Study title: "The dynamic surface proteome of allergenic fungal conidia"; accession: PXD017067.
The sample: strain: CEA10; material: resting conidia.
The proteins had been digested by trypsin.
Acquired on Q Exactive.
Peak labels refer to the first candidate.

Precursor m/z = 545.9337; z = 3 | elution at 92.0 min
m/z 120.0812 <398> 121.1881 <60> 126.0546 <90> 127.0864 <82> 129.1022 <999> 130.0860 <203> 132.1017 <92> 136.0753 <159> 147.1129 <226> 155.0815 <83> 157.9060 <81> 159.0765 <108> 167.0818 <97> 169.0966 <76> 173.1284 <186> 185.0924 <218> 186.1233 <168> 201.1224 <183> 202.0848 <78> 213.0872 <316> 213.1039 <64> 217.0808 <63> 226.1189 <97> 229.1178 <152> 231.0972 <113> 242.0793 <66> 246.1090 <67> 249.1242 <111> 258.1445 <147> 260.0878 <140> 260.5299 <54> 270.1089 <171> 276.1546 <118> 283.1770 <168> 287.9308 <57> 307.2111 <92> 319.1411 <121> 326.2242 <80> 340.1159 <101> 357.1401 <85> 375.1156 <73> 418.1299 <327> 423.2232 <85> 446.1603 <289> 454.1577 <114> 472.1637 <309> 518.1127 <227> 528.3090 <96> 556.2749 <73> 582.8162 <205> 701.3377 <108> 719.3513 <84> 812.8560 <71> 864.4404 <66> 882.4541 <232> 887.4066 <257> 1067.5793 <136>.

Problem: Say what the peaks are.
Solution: 129.10 [y1-H2O] | 120.08 [Imm-F] | 213.09 [b2] | 472.16 [b5] | 882.45 [y8] | 147.11 [y1] | 185.09 [a2] | 582.82 [y11^2+] | 130.09 [y1-NH3] | 270.11 [b3] | 283.18 [internal-PGK] | 258.14 [y2-H2O] | 260.09 [internal-DGS] | 1067.58 [y10] | 276.15 [y2] | 454.16 [b5-H2O] | 423.22 [y3] | 357.14 [b4] | 375.12 [internal-DGSD] | 246.11 [internal-SGT] | 864.44 [y8-H2O] | 242.08 [internal-DGS-H2O]

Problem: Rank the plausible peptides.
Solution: PDGSDPGKSGTLTFEK (confidence 0.99)

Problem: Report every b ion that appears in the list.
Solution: b2, b3, b4 and b5.

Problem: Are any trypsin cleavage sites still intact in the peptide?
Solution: 1, namely after K8.

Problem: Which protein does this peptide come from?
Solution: chitinase (AFUA_3G07160, A4D9F7, Aspergillus fumigatus), residues 271 to 286.

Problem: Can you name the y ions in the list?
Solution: y1, y2, y3, y8, y10 and y11.